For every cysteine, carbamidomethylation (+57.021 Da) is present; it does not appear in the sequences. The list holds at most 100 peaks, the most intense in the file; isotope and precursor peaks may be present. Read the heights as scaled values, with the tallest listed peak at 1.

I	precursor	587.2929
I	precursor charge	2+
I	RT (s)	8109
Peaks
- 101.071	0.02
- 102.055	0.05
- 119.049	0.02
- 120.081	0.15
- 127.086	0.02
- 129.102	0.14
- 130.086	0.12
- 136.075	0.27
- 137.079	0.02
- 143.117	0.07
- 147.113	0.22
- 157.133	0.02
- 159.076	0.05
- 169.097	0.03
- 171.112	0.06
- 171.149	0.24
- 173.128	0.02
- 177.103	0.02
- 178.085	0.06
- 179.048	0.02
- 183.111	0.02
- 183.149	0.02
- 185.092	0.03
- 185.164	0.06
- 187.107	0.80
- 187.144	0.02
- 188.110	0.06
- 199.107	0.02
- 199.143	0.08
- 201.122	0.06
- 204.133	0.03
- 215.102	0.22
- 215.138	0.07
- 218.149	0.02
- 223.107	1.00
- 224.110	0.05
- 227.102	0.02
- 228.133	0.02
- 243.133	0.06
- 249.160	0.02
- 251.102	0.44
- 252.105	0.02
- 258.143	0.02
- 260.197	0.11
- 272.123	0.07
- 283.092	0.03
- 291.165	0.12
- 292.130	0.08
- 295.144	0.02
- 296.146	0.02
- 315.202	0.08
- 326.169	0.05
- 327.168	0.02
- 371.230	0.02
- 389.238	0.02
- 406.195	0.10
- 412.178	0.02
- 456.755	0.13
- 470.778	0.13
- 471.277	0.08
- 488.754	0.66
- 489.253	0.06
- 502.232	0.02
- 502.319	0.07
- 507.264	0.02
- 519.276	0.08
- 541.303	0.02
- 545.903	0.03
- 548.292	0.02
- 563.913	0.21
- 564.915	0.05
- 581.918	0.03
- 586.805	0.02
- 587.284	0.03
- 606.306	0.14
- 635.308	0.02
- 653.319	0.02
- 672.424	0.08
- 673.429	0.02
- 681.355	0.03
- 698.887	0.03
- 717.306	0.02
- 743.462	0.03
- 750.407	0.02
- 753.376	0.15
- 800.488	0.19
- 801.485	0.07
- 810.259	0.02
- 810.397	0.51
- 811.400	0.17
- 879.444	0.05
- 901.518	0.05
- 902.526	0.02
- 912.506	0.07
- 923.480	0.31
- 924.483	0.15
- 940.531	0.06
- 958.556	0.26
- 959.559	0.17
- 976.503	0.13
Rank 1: SYLGFSLDSGK (prob. 95%)
Chemical formula: C53H80N12O18; Precursor mass error: -0.1 ppm; Backbone bonds with an ion: 9 of 10; Neutral mass: 1172.571 Da
Peak labels:
147.113: y1
204.133: y2
291.165: y3
406.195: y4
519.276: y5
606.306: y6
753.376: y7
810.397: y8
923.480: y9
251.102: b2
129.102: y1-H2O
130.086: y1-NH3
187.107: y2-NH3
295.144: y6-NH3 2+
223.107: a2
143.117: int LG-CO
171.112: int LG
173.128: int SL-CO
183.111: int SL-H2O
201.122: int SL
292.130: int GFS
120.081: immonium F
136.075: immonium Y
137.079: immonium Y isotope
188.110: y2-NH3 isotope
224.110: a2 isotope
252.105: b2 isotope
811.400: y8 isotope
924.483: y9 isotope

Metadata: Organism of origin: Homo sapiens. Experimental condition: material: colorectal tissue, microdissected cells (FFPE); clinical group: normal mucosa. Fragmented by HCD.